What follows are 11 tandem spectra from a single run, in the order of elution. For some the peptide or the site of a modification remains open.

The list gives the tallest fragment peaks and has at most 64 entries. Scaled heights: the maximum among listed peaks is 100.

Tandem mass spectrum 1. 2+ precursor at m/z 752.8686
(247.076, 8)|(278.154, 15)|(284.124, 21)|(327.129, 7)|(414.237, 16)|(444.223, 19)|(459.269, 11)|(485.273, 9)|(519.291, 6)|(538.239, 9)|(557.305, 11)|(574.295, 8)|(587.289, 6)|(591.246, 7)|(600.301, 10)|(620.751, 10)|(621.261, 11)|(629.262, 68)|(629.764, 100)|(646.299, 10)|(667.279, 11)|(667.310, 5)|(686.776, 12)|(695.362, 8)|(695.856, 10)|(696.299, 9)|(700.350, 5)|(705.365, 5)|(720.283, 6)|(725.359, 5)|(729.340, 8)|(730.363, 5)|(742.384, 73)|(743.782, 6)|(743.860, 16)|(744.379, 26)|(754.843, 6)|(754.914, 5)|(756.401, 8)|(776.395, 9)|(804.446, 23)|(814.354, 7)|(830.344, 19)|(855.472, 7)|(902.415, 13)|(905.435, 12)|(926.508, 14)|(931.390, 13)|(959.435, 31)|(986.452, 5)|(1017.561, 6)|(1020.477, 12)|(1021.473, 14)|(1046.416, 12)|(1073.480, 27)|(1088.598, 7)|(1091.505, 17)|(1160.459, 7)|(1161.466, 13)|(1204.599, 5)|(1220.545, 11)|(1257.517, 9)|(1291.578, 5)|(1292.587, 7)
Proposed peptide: DK(+57.02)LADEAADQIMK
Estimated probability: 0.70
Other contenders: -
Ions assigned: 278.154 -> y2; 284.124 -> b2-NH3; 414.237 -> b3; 444.223 -> y8-H2O++; 485.273 -> b4; 519.291 -> y4; 600.301 -> b5; 695.362 -> y12++; 705.365 -> y6; 729.340 -> b6; 743.860 -> p-H2O++; 776.395 -> y7; 905.435 -> y8; 986.452 -> b9; 1020.477 -> y9; 1021.473 -> y9 iso1; 1073.480 -> y10-H2O; 1091.505 -> y10; 1204.599 -> y11

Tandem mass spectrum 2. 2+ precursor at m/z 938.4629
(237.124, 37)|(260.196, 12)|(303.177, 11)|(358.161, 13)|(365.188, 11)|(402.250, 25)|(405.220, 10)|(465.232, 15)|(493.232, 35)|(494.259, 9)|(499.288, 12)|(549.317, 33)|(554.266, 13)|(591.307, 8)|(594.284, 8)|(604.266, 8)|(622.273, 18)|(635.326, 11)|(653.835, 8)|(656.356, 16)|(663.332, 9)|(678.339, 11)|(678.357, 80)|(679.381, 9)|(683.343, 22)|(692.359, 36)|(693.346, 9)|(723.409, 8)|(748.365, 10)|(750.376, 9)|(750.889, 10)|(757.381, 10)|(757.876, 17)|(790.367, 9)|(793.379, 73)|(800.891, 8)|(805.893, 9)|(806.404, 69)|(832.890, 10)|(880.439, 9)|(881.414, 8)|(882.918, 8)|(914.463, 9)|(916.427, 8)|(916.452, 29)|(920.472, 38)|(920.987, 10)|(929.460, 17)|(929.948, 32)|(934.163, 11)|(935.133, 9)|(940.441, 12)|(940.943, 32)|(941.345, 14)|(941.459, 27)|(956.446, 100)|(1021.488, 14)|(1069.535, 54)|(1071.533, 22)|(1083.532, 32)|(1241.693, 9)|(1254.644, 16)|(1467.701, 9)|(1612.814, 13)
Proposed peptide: TYVEEK(+57.02)IYDEFVQR
Estimated probability: 0.75
Other contenders: -
Ions assigned: 237.124 -> a2; 303.177 -> y2; 358.161 -> int. VEE; 402.250 -> y3; 465.232 -> a4; 493.232 -> b4; 549.317 -> y4; 604.266 -> b5-H2O; 622.273 -> b5; 678.357 -> y5; 683.343 -> y10-H2O++; 692.359 -> y10++; 748.365 -> y11-NH3++; 790.367 -> b6-NH3; 793.379 -> y6; 806.404 -> y12++; 920.472 -> b7; 929.460 -> p-H2O++; 929.948 -> p-NH3++; 956.446 -> y7; 1069.535 -> y8; 1083.532 -> b8; 1254.644 -> y9

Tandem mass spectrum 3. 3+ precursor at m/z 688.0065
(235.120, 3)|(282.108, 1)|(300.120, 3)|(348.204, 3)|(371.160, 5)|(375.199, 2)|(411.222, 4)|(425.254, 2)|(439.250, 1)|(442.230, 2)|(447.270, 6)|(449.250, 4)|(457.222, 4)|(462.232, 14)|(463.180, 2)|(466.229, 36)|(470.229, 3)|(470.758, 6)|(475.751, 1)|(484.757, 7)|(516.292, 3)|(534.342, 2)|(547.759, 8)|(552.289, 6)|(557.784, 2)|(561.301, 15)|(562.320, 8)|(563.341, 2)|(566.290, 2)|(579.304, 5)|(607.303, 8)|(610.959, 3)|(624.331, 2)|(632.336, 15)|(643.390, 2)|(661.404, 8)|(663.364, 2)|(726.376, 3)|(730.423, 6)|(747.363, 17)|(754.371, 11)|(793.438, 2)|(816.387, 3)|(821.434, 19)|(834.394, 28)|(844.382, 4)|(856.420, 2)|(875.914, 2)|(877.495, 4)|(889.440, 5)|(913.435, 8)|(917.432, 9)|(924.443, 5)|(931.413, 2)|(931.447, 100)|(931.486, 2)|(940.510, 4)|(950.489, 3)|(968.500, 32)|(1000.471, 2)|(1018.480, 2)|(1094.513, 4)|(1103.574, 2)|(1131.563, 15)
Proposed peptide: TVPHIVC(+71.04)FYPSDAVSAER
Estimated probability: 0.65
Other contenders: -
Ions assigned: 235.120 -> int. PH; 282.108 -> int. PSD-H2O; 300.120 -> int. PSD; 348.204 -> int. PHI; 371.160 -> int. PSDA; 375.199 -> y3; 411.222 -> b7++; 447.270 -> int. VPHI; 457.222 -> y9-H2O++; 462.232 -> y4; 463.180 -> int. YPSD; 466.229 -> y9++; 475.751 -> b8-H2O++; 484.757 -> b8++; 547.759 -> y10++; 561.301 -> y5; 566.290 -> b9++; 632.336 -> y6; 747.363 -> y7; 793.438 -> a7; 816.387 -> y8-H2O; 821.434 -> b7; 834.394 -> y8; 913.435 -> y9-H2O; 931.447 -> y9; 940.510 -> a8; 950.489 -> b8-H2O; 968.500 -> b8; 1094.513 -> y10; 1103.574 -> a9; 1131.563 -> b9

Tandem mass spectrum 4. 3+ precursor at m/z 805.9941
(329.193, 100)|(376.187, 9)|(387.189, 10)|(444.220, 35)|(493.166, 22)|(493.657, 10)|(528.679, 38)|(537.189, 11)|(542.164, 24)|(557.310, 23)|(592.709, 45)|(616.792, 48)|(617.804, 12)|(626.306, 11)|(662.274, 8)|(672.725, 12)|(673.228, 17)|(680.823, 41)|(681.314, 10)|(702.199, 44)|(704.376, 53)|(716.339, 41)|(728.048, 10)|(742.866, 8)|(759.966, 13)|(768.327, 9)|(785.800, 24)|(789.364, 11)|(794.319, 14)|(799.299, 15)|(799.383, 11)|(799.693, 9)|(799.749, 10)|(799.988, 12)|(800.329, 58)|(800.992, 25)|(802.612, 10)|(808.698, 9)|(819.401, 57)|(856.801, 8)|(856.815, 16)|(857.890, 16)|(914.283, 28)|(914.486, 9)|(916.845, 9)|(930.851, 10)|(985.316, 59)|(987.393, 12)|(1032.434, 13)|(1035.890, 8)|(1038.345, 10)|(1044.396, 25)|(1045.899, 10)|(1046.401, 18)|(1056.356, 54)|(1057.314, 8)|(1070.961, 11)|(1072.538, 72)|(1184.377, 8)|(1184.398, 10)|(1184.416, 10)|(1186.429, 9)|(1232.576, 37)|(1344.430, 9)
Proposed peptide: DC(+57.02)HEC(+57.02)PDAAQC(+57.02)GT(-18.01)LDFLDPGR
Estimated probability: 0.85
Other contenders: -
Ions assigned: 329.193 -> y3; 376.187 -> int. LDF; 444.220 -> y4; 493.166 -> b8++; 528.679 -> b9++; 542.164 -> b4; 557.310 -> y5; 592.709 -> b10++; 616.792 -> y11++; 672.725 -> b11++; 673.228 -> b11++ iso1; 680.823 -> y12++; 702.199 -> b5; 704.376 -> y6; 716.339 -> y13++; 742.866 -> y14-H2O++; 799.299 -> b14++; 799.988 -> p-H2O+++; 800.329 -> p-NH3+++; 819.401 -> y7; 856.815 -> b15++; 857.890 -> y16++; 914.283 -> b7; 914.486 -> y8-H2O; 985.316 -> b8; 1035.890 -> b18-NH3++; 1038.345 -> b9-H2O; 1044.396 -> b18++; 1056.356 -> b9; 1070.961 -> y19++; 1072.538 -> y10; 1184.416 -> b10; 1232.576 -> y11; 1344.430 -> b11

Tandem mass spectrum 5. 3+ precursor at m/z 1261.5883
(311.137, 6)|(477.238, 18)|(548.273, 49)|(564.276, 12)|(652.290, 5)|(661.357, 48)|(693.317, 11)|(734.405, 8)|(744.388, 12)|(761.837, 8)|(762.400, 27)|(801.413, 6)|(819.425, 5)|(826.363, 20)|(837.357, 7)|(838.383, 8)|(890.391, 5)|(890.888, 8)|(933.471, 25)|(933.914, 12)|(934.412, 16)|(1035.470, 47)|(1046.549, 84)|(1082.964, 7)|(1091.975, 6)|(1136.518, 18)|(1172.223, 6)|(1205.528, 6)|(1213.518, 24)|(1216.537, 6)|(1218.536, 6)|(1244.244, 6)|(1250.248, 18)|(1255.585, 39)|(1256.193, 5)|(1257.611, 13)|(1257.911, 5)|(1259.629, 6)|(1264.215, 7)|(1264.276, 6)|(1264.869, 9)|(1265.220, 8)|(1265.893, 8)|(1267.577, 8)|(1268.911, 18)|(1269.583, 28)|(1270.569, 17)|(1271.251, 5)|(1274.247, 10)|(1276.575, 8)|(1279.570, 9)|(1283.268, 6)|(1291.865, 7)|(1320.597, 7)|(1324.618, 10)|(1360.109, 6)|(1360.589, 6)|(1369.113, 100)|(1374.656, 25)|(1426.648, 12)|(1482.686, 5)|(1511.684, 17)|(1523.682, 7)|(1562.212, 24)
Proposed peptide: AAEYLITGNIPNISEPSAANPEGGSGQTPSGSESSTGGR and a sodium ion in place of a proton (+21.982 Da), position not fixed by the fragments
Estimated probability: 0.40
Other contenders: -
Ions assigned: 477.238 -> y5; 548.273 -> b5; 564.276 -> y6; 661.357 -> b6; 693.317 -> y7; 734.405 -> a7; 744.388 -> b7-H2O; 762.400 -> b7; 801.413 -> b8-H2O; 819.425 -> b8; 837.357 -> y9; 933.471 -> b9; 1046.549 -> b10; 1255.585 -> p-H2O+++; 1320.597 -> y28++; 1360.109 -> y29-H2O++; 1360.589 -> y29-NH3++; 1369.113 -> y29++; 1482.686 -> y31++

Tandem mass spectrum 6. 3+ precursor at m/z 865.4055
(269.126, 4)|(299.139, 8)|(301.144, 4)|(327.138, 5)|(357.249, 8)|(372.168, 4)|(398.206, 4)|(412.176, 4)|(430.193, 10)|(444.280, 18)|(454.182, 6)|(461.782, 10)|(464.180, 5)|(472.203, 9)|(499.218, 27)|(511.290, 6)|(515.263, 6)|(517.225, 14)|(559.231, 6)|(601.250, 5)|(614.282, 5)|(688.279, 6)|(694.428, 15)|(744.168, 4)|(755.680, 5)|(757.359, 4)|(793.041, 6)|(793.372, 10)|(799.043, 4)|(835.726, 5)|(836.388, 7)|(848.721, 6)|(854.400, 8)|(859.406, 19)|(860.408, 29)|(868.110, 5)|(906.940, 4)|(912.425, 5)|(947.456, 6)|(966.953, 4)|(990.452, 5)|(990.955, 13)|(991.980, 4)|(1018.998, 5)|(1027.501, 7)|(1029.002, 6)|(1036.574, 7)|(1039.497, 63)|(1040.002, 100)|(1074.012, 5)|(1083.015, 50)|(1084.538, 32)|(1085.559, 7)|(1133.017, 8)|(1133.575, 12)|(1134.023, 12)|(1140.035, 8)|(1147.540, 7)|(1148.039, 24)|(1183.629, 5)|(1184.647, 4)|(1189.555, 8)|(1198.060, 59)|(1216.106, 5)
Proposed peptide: not identified

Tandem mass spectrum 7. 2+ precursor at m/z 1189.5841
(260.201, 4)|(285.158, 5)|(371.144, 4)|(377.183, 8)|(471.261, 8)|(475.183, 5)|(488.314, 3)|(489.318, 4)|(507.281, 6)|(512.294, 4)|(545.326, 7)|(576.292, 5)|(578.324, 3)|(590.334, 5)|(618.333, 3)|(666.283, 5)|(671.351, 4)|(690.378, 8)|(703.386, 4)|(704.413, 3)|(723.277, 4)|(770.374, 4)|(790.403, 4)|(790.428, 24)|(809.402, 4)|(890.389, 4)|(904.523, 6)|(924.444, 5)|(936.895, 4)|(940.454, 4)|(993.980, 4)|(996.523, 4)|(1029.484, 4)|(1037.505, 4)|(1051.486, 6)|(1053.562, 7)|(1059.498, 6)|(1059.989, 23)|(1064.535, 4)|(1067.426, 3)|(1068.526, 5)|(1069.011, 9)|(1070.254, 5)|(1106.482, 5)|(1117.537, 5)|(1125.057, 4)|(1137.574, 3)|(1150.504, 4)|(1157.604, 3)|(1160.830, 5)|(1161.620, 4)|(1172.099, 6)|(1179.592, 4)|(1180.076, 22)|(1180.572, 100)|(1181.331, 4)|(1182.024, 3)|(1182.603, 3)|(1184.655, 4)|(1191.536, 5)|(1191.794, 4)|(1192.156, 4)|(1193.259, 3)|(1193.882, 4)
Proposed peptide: QLTQFAHNITC(+57.02)C(+57.02)LSTGGLDLK isolated at M+1
Estimated probability: 0.80
Other contenders: QLTQFAHN(+0.98)ITC(+57.02)C(+57.02)LSTGGLDLK - 0.20
The 1 Da shift has two readings: isotope or deamidation.
Ions assigned (first sequence): 260.201 -> y2; 377.183 -> int. TQF; 471.261 -> b4; 488.314 -> y4; 545.326 -> y5; 590.334 -> a5; 618.333 -> b5; 671.351 -> b6-H2O; 703.386 -> y7; 790.428 -> y8; 809.402 -> b7-NH3; 940.454 -> b8; 1053.562 -> b9; 1059.498 -> b19++; 1059.989 -> y19-NH3++; 1068.526 -> y19++; 1125.057 -> y20++; 1137.574 -> b10-NH3; 1180.076 -> p-H2O++; 1180.572 -> p-NH3++

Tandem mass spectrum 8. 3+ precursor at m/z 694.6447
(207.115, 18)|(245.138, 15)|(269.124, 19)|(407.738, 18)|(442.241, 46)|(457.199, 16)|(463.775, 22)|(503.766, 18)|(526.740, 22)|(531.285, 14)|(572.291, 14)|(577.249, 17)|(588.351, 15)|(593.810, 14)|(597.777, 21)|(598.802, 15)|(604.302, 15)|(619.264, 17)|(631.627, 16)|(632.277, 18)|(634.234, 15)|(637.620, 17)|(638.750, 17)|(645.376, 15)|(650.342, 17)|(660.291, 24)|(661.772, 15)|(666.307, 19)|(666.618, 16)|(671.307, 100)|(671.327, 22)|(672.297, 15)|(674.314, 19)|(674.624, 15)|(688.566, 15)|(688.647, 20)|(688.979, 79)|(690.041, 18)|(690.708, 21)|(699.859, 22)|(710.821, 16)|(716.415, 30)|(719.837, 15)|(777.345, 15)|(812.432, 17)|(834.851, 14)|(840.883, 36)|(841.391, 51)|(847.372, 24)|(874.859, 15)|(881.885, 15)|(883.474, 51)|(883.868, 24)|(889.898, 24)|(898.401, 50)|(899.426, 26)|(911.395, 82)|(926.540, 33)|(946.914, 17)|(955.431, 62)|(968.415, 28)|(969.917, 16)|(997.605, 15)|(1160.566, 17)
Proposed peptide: no reliable match

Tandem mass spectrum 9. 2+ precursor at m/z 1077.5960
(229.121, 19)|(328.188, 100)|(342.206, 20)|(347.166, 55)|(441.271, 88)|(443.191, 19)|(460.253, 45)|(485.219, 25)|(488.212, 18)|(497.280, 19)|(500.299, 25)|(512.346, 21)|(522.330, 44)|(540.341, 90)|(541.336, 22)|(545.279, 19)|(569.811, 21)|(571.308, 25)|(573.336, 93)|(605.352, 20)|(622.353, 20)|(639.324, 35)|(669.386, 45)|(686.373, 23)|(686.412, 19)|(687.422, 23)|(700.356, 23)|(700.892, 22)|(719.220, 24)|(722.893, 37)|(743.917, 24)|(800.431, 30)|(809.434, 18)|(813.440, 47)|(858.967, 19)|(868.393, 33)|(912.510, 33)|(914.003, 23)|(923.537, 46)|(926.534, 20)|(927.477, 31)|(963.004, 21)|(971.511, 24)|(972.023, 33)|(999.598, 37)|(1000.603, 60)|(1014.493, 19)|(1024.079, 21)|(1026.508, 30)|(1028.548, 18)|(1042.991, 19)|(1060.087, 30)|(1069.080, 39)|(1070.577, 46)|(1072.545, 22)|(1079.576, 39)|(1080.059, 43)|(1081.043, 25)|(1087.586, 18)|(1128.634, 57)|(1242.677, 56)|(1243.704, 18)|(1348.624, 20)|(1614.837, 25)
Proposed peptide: VLDLVESGVNEGAK(+57.02)LILDGR
Estimated probability: 0.70
Other contenders: -
Ions assigned: 328.188 -> b3; 347.166 -> y3; 441.271 -> b4; 460.253 -> y4; 512.346 -> a5; 522.330 -> b5-H2O; 540.341 -> b5; 573.336 -> y5; 669.386 -> b6; 686.412 -> y6; 813.440 -> b8; 912.510 -> b9; 914.003 -> y17++; 963.004 -> y18-NH3++; 971.511 -> y18++; 999.598 -> y9; 1069.080 -> p-NH3++; 1128.634 -> y10; 1242.677 -> y11; 1614.837 -> y15

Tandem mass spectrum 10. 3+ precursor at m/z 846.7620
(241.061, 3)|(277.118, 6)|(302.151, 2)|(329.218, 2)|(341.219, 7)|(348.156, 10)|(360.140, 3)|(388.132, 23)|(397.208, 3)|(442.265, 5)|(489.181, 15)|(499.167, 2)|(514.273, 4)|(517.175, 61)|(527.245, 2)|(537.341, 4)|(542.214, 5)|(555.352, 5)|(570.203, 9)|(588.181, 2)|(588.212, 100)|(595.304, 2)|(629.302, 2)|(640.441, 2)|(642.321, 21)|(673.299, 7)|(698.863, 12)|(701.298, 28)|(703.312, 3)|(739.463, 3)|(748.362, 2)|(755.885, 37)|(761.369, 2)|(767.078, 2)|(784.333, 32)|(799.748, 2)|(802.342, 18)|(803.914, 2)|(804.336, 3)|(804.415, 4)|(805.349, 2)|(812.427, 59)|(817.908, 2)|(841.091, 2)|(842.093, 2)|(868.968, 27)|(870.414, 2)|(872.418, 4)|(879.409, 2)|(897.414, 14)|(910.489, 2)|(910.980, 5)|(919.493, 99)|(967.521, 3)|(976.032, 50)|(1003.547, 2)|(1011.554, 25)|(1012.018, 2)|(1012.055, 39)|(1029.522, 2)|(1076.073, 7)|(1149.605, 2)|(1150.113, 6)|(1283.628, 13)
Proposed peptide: C(+39.99)PFEAITIINLPSNLDKDTTHR
Estimated probability: 0.75
Other contenders: -
Ions assigned: 241.061 -> b2; 277.118 -> int. FE; 341.219 -> int. IIN; 348.156 -> int. FEA; 360.140 -> a3; 388.132 -> b3; 442.265 -> int. TIIN; 489.181 -> a4; 499.167 -> b4-H2O; 514.273 -> y4; 517.175 -> b4; 527.245 -> int. PSNLD; 570.203 -> b5-H2O; 588.212 -> b5; 629.302 -> y5; 642.321 -> y11++; 673.299 -> a6; 698.863 -> y12++; 701.298 -> b6; 755.885 -> y13++; 784.333 -> b7-H2O; 802.342 -> b7; 803.914 -> y14-NH3++; 812.427 -> y14++; 841.091 -> p-NH3+++; 868.968 -> y15++; 872.418 -> y7; 897.414 -> b8-H2O; 910.489 -> y16-H2O++; 910.980 -> y16-NH3++; 919.493 -> y16++; 967.521 -> y17-NH3++; 976.032 -> y17++; 1011.554 -> y18++; 1012.055 -> y18++ iso1; 1076.073 -> y19++; 1149.605 -> y20++; 1283.628 -> y11

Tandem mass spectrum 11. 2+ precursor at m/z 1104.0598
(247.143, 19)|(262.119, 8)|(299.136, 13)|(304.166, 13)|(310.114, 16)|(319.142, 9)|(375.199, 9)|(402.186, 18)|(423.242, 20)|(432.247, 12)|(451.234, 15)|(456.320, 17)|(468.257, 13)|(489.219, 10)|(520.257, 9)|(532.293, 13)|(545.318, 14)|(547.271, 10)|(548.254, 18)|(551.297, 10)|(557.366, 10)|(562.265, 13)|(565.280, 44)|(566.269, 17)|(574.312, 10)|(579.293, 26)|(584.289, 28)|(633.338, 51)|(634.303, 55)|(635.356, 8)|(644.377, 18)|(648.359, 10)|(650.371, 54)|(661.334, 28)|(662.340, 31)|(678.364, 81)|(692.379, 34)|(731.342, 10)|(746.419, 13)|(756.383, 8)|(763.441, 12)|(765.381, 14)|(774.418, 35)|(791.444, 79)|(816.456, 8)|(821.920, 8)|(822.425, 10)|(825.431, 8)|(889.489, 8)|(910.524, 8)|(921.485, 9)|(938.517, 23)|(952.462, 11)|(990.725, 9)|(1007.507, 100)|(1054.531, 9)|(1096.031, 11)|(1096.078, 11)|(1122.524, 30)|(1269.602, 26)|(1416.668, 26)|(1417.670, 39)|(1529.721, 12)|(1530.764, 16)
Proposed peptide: unidentified

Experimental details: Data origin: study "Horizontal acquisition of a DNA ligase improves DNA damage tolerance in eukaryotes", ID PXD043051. Taxon: Adineta vaga. Sample conditions: material: whole animal soluble protein extract. The sample was digested using trypsin. Analysis was carried out on timsTOF Pro.